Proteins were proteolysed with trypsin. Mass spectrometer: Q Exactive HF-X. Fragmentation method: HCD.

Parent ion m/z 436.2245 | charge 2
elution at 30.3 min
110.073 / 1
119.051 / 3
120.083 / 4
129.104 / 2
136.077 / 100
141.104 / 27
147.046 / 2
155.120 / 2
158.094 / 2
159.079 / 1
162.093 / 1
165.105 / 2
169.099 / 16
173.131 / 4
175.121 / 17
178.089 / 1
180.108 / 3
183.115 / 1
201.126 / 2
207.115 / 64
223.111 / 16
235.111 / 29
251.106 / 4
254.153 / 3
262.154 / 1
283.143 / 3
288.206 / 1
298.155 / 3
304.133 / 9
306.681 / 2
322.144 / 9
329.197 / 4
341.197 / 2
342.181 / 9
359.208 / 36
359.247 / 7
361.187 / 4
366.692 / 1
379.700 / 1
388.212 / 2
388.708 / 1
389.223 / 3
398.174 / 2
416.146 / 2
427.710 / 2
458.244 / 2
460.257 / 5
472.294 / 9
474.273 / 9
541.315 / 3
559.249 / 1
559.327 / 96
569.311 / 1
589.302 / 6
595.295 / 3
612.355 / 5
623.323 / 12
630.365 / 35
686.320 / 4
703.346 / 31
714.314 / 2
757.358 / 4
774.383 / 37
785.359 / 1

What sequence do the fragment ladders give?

Precursor m/z = 436.2245, charge = 2+, neutral mass = 870.434 Da.

y fragments, read from the C-terminus, starting with one water and one proton (19.018):
y1 175.121: +156.103 = R
y2 288.206: +113.085 = L/I
y3 359.247: +71.041 = A
y4 474.273: +115.026 = D
y5 589.302: +115.029 = D
y6 703.346: +114.044 = N
y7 774.383: +71.037 = A
Intact peptide (MH+) less the final y ion: 97.06 = P

The b series goes from the N-terminus, and its starting value is a proton (1.007):
b2 169.099: +168.092 = a gap that could be A + P
b3 283.143: +114.044 = N
b4 398.174: +115.031 = D

The peptide in the match is PANDDAIR, at 870.420 Da by calculation. The mass differences alone cannot distinguish L from I.

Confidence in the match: almost certain, 99%
Annotation: 175.121 (y1), 288.206 (y2), 359.247 (y3), 474.273 (y4), 589.302 (y5), 703.346 (y6), 774.383 (y7), 169.099 (b2), 283.143 (b3), 398.174 (b4), 158.094 (y1-NH3), 686.320 (y6-NH3), 757.358 (y7-NH3), 141.104 (a2), 427.710 (precursor-NH3++), 416.146 (internal ANDD)